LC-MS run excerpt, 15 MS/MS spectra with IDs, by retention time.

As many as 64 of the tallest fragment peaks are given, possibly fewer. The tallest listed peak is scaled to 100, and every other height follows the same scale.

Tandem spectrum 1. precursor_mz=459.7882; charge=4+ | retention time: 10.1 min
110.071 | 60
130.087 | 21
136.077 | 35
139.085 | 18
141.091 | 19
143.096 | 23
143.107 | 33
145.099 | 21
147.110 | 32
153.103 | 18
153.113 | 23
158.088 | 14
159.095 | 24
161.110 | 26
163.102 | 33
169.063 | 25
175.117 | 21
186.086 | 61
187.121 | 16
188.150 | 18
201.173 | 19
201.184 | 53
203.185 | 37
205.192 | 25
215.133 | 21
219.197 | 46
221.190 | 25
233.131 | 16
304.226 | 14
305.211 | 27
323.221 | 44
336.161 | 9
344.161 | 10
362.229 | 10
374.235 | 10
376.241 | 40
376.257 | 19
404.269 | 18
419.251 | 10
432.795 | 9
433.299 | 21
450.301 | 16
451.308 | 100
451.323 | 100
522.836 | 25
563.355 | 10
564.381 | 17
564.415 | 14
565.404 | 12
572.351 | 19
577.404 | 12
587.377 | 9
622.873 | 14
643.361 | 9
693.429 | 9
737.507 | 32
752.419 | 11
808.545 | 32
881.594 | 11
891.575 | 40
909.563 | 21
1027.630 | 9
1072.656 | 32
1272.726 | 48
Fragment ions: {"451.323": "y1 +K[iTRAQ8plex]", "564.415": "y2 +I", "693.429": "y3 +E", "737.507": "b1 +[iTRAQ8plex]-K[iTRAQ8plex]", "808.545": "b2 +A", "909.563": "b3 +T", "1072.656": "b4 +Y", "572.351": "b5^2 +A", "1272.726": "b6 +E", "433.299": "y1-H2O", "374.235": "y4-NH3^2", "891.575": "b3-H2O", "563.355": "b5-H2O^2", "881.594": "a3", "136.077": "imm(Y)", "305.211": "tag ion"}
Candidates:
1) [iTRAQ8plex]-K[iTRAQ8plex]ATYAEIK[iTRAQ8plex] (confidence 99%)
Chemical formula: C63[13C]21H142N19[15N]3O22; Error: -2.6 ppm; Share of listed intensity explained: 28%

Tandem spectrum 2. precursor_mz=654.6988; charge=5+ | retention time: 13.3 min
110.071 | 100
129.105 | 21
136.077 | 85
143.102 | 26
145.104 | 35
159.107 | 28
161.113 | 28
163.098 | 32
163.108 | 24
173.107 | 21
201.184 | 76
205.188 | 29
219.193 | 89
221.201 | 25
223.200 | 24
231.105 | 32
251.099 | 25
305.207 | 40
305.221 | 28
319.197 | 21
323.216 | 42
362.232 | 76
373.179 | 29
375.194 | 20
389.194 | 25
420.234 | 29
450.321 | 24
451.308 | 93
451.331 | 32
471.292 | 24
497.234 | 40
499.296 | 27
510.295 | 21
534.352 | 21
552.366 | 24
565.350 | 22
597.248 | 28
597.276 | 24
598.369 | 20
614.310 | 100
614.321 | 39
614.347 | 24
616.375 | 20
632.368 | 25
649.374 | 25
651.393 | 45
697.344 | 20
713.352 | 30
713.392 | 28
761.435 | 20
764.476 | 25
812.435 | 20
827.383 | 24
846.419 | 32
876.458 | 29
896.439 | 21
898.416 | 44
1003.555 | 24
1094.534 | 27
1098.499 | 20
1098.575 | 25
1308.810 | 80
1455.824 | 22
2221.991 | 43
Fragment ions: {"451.308": "y1 +K[iTRAQ8plex]", "598.369": "y2 +M[Oxidation]", "713.392": "y3 +D", "876.458": "y4 +Y", "362.232": "b1 +[iTRAQ8plex]-G", "499.296": "b2 +H", "614.321": "b3 +D", "389.194": "b4^2 +Y", "497.234": "b6^2 +SE", "2221.991": "b17", "534.352": "y2-CH4SO", "846.419": "b5-H2O", "597.276": "b8-H2O^2", "471.292": "a2", "110.071": "imm(H)", "136.077": "imm(Y)"}
Candidates:
1) [iTRAQ8plex]-GHDYSEMSLAYRPSHADATYDM[Oxidation]K[iTRAQ8plex] (confidence 90%)
Chemical formula: C127[13C]14H213N37[15N]2O46S2; Error: -24.5 ppm; Share of listed intensity explained: 32%

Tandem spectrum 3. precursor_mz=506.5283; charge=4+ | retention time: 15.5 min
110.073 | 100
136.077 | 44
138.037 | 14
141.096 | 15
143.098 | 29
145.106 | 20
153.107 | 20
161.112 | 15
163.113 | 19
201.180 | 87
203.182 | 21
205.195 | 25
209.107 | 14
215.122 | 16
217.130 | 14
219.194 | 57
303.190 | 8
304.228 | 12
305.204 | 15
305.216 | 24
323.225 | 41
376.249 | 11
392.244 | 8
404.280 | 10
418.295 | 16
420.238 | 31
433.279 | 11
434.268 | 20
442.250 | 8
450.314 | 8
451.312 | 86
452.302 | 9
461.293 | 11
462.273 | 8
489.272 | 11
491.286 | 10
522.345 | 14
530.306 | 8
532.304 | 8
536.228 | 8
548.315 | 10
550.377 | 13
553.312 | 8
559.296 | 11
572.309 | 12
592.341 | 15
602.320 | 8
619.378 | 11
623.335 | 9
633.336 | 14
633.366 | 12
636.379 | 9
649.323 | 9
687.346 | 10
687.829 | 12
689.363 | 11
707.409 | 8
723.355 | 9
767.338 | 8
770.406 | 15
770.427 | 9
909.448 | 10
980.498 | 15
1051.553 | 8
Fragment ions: {"451.312": "y1 +K[iTRAQ8plex]", "550.377": "y2 +V", "420.238": "b1 +[iTRAQ8plex]-D", "707.409": "b4 +SLS", "909.448": "b6 +MA", "980.498": "b7 +A", "559.296": "b8^2 +H", "623.335": "b10^2 +AG", "687.829": "b11^2 +E", "489.272": "b2-H2O", "689.363": "b4-H2O", "392.244": "a1", "592.341": "a3", "110.073": "imm(H)", "305.216": "tag ion"}
Candidates:
1) [iTRAQ8plex]-DSLSMAAHAGEVVK[iTRAQ8plex] (confidence 99%)
Chemical formula: C73[13C]14H147N23[15N]2O27S; Error: -9.3 ppm; Share of listed intensity explained: 31%

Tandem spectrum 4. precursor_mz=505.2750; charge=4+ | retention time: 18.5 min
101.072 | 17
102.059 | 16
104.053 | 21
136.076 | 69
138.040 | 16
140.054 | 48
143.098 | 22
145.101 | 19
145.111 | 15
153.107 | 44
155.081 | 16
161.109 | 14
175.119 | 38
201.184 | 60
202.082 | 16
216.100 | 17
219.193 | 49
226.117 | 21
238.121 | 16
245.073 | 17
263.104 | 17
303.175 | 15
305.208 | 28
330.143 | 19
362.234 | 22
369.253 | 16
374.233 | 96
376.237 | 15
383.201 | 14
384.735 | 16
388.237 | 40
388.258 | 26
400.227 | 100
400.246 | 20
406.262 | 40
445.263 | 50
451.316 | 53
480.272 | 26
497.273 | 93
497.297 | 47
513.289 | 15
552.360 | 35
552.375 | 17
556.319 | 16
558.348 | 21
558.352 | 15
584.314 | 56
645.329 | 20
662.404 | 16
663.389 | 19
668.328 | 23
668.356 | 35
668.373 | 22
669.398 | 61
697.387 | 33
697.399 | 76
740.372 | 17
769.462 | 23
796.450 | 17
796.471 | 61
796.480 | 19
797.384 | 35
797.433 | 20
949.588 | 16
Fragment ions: {"451.316": "y1 +K[iTRAQ8plex]", "552.360": "y2 +T", "406.262": "b1 +[iTRAQ8plex]-T", "668.356": "b3 +FD", "797.384": "b4 +E", "662.404": "y3-H2O", "663.389": "y3-NH3", "388.258": "y4-H2O^2", "101.072": "imm(Q)", "305.208": "tag ion"}
Candidates:
1) [iTRAQ8plex]-TFDEVNSQLQTK[iTRAQ8plex] (confidence 90%)
Chemical formula: C74[13C]14H144N22[15N]2O29; Error: -11.5 ppm; Share of listed intensity explained: 15%

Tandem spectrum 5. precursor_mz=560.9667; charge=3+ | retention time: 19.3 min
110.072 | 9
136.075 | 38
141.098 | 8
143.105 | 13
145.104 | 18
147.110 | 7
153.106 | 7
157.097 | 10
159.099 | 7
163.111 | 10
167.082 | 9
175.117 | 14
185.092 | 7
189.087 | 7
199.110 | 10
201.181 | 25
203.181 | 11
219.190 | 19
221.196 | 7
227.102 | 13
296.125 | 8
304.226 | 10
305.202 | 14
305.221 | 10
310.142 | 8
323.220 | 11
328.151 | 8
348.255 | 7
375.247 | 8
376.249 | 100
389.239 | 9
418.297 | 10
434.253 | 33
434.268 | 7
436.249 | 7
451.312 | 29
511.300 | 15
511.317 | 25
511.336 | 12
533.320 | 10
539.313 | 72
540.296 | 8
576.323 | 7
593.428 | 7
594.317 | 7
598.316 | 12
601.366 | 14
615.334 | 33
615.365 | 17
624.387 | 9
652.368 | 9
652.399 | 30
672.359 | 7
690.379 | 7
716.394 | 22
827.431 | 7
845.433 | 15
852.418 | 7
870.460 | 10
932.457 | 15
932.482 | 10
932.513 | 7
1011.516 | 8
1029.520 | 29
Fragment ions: {"175.117": "y1 +R", "389.239": "y3 +TL", "615.334": "y5 +PE", "716.394": "y6 +T", "845.433": "y7 +E", "932.457": "y8 +S", "1029.520": "y9 +P", "376.249": "b1 +[iTRAQ8plex]-A", "539.313": "b2 +Y", "652.399": "b3 +L", "598.316": "y5-NH3", "827.431": "y7-H2O", "1011.516": "y9-H2O", "348.255": "a1", "511.317": "a2", "624.387": "a3", "157.097": "internal PS-CO", "167.082": "internal PS-H2O", "185.092": "internal PS", "199.110": "internal TP", "227.102": "internal PE", "310.142": "internal ETP-H2O", "328.151": "internal ETP", "136.075": "imm(Y)"}
Candidates:
1) [iTRAQ8plex]-AYLPSETPETLR (confidence 99%)
Chemical formula: C68[13C]7H121N18[15N]O24; Error: -15.1 ppm; Share of listed intensity explained: 53%

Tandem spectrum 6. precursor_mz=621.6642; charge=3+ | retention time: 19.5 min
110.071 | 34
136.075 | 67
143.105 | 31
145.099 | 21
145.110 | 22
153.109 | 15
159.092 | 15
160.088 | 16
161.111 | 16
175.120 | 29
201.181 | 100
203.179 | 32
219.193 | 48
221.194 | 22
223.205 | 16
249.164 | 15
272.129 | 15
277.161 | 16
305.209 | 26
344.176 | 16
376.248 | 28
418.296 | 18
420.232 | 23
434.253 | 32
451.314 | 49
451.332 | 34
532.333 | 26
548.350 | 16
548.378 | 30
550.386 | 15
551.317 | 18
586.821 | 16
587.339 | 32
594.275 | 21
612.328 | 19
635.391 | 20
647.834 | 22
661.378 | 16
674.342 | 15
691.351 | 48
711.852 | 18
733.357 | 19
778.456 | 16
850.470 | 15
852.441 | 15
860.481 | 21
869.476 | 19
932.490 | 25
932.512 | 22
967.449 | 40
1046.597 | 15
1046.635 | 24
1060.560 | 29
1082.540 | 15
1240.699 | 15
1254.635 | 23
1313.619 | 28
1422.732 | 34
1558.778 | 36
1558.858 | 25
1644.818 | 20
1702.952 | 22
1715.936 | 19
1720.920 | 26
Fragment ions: {"451.314": "y1 +K[iTRAQ8plex]", "550.386": "y2 +V", "586.821": "y7^2", "376.248": "b1 +[iTRAQ8plex]-A", "691.351": "b4 +EAD", "1313.619": "b9", "305.209": "tag ion"}
Candidates:
1) [iTRAQ8plex]-AEADFGRFDVK[iTRAQ8plex] (confidence 90%)
Chemical formula: C70[13C]14H131N21[15N]2O24; Error: -23.6 ppm; Share of listed intensity explained: 13%

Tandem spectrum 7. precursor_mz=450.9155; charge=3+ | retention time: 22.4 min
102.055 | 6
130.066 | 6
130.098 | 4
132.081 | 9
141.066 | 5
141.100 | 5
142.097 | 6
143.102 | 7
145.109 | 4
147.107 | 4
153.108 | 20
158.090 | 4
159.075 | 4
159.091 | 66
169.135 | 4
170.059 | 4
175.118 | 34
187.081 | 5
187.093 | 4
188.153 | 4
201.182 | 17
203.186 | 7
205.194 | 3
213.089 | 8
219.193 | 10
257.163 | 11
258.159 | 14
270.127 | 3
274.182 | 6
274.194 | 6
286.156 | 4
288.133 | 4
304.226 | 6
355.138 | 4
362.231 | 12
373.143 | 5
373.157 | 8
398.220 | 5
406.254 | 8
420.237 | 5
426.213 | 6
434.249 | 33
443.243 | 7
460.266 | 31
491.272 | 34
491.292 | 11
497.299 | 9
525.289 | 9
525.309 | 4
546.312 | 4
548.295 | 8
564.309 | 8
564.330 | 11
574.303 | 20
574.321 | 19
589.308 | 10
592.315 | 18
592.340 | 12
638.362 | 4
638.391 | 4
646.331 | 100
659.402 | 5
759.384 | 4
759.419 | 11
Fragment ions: {"175.118": "y1 +R", "274.182": "y2 +V", "460.266": "y3 +W", "589.308": "y4 +E", "646.331": "y5 +G", "759.419": "y6 +I", "434.249": "b1 +[iTRAQ8plex]-E", "491.272": "b2 +G", "592.315": "b3 +T", "158.090": "y1-NH3", "257.163": "y2-NH3", "443.243": "y3-NH3", "286.156": "y4-H2O^2", "574.321": "b3-H2O", "406.254": "a1", "564.330": "a3", "141.066": "internal GT-H2O", "159.075": "internal GT", "355.138": "internal GEW-H2O", "373.143": "internal GEW", "102.055": "imm(E)", "159.091": "imm(W)"}
Candidates:
1) [iTRAQ8plex]-EGTIGEWVR (confidence 99%)
Chemical formula: C53[13C]7H95N16[15N]O18; Error: +0.0 ppm; Share of listed intensity explained: 59%

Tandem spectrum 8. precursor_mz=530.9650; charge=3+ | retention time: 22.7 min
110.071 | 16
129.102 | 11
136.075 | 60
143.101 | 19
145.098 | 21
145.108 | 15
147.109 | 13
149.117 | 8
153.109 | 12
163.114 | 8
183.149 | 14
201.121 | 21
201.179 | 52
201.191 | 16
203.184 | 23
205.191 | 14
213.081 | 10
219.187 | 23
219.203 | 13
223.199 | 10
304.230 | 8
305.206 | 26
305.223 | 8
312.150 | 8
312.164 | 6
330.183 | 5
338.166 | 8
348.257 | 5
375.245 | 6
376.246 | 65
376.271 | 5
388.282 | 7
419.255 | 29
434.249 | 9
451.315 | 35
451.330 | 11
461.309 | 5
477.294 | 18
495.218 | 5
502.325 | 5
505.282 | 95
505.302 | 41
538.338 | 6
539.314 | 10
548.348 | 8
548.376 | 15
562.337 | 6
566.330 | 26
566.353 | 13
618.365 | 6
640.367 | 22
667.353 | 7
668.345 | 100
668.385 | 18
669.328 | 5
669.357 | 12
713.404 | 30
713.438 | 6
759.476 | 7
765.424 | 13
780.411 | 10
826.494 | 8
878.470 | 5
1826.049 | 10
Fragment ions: {"451.315": "y1 +K[iTRAQ8plex]", "566.353": "y2 +D", "713.404": "y3 +F", "826.494": "y4 +I", "376.246": "b1 +[iTRAQ8plex]-A", "505.302": "b2 +E", "668.345": "b3 +Y", "765.424": "b4 +P", "878.470": "b5 +I", "548.348": "y2-H2O", "348.257": "a1", "477.294": "a2", "640.367": "a3", "136.075": "imm(Y)", "305.206": "tag ion", "669.357": "b3 isotope"}
Candidates:
1) [iTRAQ8plex]-AEYPIFDK[iTRAQ8plex] (confidence 99%)
Chemical formula: C61[13C]14H115N15[15N]2O20; Error: -11.5 ppm; Share of listed intensity explained: 41%

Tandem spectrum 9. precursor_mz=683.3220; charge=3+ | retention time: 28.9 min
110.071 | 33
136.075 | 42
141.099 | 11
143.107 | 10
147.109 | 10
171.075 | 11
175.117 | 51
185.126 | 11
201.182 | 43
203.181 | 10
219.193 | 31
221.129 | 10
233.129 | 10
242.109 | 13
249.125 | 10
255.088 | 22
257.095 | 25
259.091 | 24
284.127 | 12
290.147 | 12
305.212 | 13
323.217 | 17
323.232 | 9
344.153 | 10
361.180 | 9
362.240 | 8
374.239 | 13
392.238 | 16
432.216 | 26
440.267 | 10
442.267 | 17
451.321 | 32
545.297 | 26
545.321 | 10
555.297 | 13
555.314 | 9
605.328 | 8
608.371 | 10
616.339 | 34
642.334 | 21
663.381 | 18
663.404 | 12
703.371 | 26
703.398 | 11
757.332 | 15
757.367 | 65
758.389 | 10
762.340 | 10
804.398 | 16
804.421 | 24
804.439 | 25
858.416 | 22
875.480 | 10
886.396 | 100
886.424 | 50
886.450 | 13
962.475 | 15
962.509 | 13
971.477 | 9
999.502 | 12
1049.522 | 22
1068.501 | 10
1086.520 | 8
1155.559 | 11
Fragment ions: {"175.117": "y1 +R", "290.147": "y2 +D", "361.180": "y3 +A", "432.216": "y4 +A", "545.297": "y5 +I", "616.339": "y6 +A", "703.371": "y7 +S", "804.421": "y8 +T", "962.475": "y10 +SA", "1049.522": "y11 +S", "392.238": "b1 +[iTRAQ8plex]-S", "555.314": "b2 +Y", "642.334": "b3 +S", "757.367": "b4 +D", "886.396": "b5 +E", "999.502": "b6 +I", "1086.520": "b7 +S", "344.153": "y3-NH3", "858.416": "y9-NH3", "1068.501": "b7-H2O", "1155.559": "b8-H2O", "185.126": "internal AI", "136.075": "imm(Y)", "305.212": "tag ion"}
Candidates:
1) [iTRAQ8plex]-SYSDEISSATSAIAADR (confidence 99%)
Chemical formula: C78[13C]7H138N23[15N]O34; Error: -27.8 ppm; Share of listed intensity explained: 48%

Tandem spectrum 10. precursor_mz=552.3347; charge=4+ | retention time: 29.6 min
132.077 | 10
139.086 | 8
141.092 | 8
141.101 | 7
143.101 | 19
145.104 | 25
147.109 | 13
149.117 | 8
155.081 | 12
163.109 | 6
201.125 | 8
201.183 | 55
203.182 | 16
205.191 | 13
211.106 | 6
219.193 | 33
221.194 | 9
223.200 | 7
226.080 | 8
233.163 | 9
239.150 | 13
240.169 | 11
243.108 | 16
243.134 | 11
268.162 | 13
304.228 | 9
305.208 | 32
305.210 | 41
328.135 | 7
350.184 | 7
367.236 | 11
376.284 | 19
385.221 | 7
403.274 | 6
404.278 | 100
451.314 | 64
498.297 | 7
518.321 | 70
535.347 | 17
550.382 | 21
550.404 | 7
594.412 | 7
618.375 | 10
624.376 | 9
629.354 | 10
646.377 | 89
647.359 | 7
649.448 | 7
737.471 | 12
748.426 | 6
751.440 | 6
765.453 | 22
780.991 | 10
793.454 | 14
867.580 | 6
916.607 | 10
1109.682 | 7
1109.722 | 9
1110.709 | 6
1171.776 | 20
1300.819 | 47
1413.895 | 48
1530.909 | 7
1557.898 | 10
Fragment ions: {"451.314": "y1 +K[iTRAQ8plex]", "550.382": "y2 +V", "649.448": "y3 +V", "916.607": "y6 +PGI", "1171.776": "y8 +VR", "1300.819": "y9 +E", "1413.895": "y10 +I", "780.991": "y11^2 +F", "404.278": "b1 +[iTRAQ8plex]-V", "518.321": "b2 +N", "646.377": "b3 +Q", "793.454": "b4 +F", "1557.898": "b11", "629.354": "b3-NH3", "376.284": "a1", "618.375": "a3", "765.453": "a4", "155.081": "internal PG", "243.108": "internal NQ", "243.134": "internal IE", "268.162": "internal PGI", "367.236": "internal PGIV", "385.221": "internal EVR", "498.297": "internal IEVR", "305.210": "tag ion"}
Candidates:
1) [iTRAQ8plex]-VNQFIEVRPGIVVK[iTRAQ8plex] (confidence 99%)
Chemical formula: C88[13C]14H172N26[15N]2O25; Error: -16.4 ppm; Share of listed intensity explained: 60%

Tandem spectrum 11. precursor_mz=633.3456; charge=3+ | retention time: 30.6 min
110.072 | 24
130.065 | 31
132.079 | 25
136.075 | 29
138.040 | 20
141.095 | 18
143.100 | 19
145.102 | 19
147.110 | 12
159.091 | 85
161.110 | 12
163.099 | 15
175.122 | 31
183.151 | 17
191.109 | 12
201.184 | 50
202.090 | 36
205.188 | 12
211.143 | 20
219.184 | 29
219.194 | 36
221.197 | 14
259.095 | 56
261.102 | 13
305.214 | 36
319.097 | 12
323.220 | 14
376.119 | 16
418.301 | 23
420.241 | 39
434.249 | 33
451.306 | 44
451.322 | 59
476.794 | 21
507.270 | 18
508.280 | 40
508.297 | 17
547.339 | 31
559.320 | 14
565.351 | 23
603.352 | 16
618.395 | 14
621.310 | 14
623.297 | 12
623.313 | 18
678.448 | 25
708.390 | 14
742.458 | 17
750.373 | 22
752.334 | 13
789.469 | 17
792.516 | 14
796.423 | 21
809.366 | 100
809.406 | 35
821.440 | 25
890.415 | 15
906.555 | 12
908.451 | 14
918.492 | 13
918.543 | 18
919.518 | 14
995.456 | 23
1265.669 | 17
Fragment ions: {"451.322": "y1 +K[iTRAQ8plex]", "565.351": "y2 +N", "796.423": "y5 +SGS", "434.249": "b1 +[iTRAQ8plex]-E", "547.339": "b2 +L", "789.469": "b4 +IE", "918.492": "b5 +E"}
Candidates:
1) [iTRAQ8plex]-ELIEEIASGSNK[iTRAQ8plex] (confidence 90%)
Chemical formula: C68[13C]14H140N20[15N]2O28; Error: -24.6 ppm; Share of listed intensity explained: 13%

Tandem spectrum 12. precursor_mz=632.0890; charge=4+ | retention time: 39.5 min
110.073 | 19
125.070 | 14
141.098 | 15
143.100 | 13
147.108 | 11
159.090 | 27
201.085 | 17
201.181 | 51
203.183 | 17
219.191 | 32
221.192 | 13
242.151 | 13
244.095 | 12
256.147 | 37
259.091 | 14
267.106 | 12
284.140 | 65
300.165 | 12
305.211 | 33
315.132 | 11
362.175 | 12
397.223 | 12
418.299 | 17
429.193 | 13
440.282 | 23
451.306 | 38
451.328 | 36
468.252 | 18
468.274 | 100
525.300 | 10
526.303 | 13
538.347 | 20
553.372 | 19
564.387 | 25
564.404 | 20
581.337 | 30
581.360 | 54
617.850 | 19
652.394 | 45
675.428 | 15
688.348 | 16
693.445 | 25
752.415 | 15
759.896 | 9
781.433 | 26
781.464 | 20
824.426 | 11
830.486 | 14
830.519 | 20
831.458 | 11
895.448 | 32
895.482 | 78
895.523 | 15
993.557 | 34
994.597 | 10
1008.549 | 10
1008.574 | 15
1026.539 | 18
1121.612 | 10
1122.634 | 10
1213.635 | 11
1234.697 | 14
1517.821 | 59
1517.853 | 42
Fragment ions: {"451.328": "y1 +K[iTRAQ8plex]", "564.404": "y2 +L", "693.445": "y3 +E", "830.519": "y4 +H", "993.557": "y5 +Y", "1121.612": "y6 +Q", "1234.697": "y7 +I", "617.850": "y7^2", "1517.853": "y9 +PW", "468.274": "b1 +[iTRAQ8plex]-Y", "581.360": "b2 +I", "652.394": "b3 +A", "781.433": "b4 +E", "895.482": "b5 +N", "1008.574": "b6 +L", "675.428": "y3-H2O", "440.282": "a1", "553.372": "a2", "201.085": "internal AE", "242.151": "internal IQ", "244.095": "internal EN", "256.147": "internal PW-CO", "267.106": "internal HE", "284.140": "internal PW", "300.165": "internal WI", "315.132": "internal AEN", "397.223": "internal LPW", "429.193": "internal QYH", "688.348": "internal PWIQY", "110.073": "imm(H)", "159.090": "imm(W)", "305.211": "tag ion", "1122.634": "y6 isotope"}
Candidates:
1) [iTRAQ8plex]-YIAENLPWIQYHELK[iTRAQ8plex] (confidence 99%)
Chemical formula: C106[13C]14H181N27[15N]2O30; Error: -26.5 ppm; Share of listed intensity explained: 60%

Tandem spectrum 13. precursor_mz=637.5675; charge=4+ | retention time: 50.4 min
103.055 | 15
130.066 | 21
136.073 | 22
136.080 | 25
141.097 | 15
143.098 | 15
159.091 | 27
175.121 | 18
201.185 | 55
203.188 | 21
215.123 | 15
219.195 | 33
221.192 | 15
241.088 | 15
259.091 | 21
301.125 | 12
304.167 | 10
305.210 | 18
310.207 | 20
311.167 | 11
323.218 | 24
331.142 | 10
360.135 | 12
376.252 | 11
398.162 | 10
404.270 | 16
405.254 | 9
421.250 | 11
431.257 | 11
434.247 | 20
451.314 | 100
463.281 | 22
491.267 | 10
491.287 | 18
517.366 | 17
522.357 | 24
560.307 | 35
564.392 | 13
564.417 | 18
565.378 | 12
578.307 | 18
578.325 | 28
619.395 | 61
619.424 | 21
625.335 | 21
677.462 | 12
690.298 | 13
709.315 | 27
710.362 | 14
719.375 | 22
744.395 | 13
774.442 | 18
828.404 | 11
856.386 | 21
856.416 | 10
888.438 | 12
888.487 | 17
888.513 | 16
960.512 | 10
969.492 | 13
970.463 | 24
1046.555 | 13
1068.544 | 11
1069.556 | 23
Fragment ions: {"451.314": "y1 +K[iTRAQ8plex]", "522.357": "y2 +A", "619.395": "y3 +P", "310.207": "y3^2", "491.287": "b1 +[iTRAQ8plex]-W", "578.325": "b2 +S", "774.442": "b4 +PV", "888.487": "b5 +N", "560.307": "b2-H2O", "463.281": "a1", "311.167": "internal PVN", "360.135": "internal EET", "159.091": "imm(W)", "305.210": "tag ion"}
Candidates:
1) [iTRAQ8plex]-WSPVNWEETFNSFPAK[iTRAQ8plex] (confidence 90%)
Chemical formula: C106[13C]14H171N27[15N]2O32; Error: -25.3 ppm; Share of listed intensity explained: 33%

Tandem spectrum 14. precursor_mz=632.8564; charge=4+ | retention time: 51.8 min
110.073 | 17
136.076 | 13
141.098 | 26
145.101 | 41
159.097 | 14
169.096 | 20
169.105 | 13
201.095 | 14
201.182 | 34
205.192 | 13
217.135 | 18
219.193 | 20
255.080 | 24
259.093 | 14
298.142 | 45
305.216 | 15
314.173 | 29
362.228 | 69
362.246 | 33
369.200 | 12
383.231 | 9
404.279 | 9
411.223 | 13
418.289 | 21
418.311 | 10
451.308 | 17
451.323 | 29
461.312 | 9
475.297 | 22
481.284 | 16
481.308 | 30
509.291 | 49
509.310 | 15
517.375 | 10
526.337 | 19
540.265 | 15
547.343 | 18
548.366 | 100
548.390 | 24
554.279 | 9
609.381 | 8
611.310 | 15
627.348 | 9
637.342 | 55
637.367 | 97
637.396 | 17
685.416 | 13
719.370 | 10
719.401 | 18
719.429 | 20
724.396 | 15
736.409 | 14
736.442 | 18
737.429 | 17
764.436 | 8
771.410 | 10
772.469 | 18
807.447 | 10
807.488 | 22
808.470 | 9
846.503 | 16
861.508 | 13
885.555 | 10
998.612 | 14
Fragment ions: {"451.323": "y1 +K[iTRAQ8plex]", "548.366": "y2 +P", "685.416": "y3 +H", "772.469": "y4 +S", "885.555": "y5 +L", "998.612": "y6 +L", "861.508": "y13^2", "362.228": "b1 +[iTRAQ8plex]-G", "509.310": "b2 +F", "637.367": "b3 +Q", "736.442": "b4 +V", "807.447": "b5 +A", "547.343": "y7-H2O^2", "719.401": "b4-NH3", "481.308": "a2", "609.381": "a3", "298.142": "internal PAE", "314.173": "internal AEL", "411.223": "internal PAEL", "540.265": "internal PAELE", "611.310": "internal PAELEA", "110.073": "imm(H)", "305.216": "tag ion"}
Candidates:
1) [iTRAQ8plex]-GFQVAPAELEALLLSHPK[iTRAQ8plex] (confidence 99%)
Chemical formula: C103[13C]14H190N28[15N]2O31; Error: -26.0 ppm; Share of listed intensity explained: 46%

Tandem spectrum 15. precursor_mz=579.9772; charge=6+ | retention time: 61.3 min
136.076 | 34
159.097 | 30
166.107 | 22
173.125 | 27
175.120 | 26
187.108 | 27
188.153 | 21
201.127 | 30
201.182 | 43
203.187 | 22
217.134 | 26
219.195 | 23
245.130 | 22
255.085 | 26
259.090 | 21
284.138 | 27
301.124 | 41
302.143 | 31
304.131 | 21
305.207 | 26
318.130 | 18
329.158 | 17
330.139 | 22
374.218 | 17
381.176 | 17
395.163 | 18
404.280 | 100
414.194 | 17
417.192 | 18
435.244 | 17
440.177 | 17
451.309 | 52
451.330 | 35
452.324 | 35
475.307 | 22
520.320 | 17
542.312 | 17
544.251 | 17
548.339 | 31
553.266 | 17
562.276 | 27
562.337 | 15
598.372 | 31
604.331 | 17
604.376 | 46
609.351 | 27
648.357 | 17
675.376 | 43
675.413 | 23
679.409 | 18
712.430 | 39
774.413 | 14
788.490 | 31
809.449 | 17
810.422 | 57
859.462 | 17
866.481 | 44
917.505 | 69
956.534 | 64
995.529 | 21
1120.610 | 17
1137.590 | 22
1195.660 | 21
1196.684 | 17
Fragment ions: {"451.309": "y1 +K[iTRAQ8plex]", "598.372": "y2 +F", "712.430": "y4 +GG", "859.462": "y5 +F", "956.534": "y6 +P", "404.280": "b1 +[iTRAQ8plex]-V", "475.307": "b2 +A", "604.376": "b3 +E", "675.413": "b4 +A", "788.490": "b5 +L", "917.505": "b6 +E", "1137.590": "b8 +YG", "302.143": "internal PFG", "414.194": "internal GINE", "417.192": "internal STEV", "136.076": "imm(Y)", "305.207": "tag ion"}
Candidates:
1) [iTRAQ8plex]-VAEALEYGLVGINEGVISTEVAPFGGFK[iTRAQ8plex] (confidence 90%)
Chemical formula: C146[13C]14H252N36[15N]2O47; Error: -20.5 ppm; Share of listed intensity explained: 36%

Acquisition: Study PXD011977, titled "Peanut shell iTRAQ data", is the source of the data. Biological source: Arachis hypogaea. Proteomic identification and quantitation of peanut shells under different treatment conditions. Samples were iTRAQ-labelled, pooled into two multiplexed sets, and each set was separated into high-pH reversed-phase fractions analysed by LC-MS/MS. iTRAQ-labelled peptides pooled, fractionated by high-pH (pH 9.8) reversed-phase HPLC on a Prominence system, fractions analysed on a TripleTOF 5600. Sample details: run type: fraction series; material: shell; extract: high-pH reversed-phase peptide fraction; itraq channels: mixed treatment conditions. Peptides were generated by digestion with trypsin. The mass spectrometer used for acquisition was TripleTOF 5600.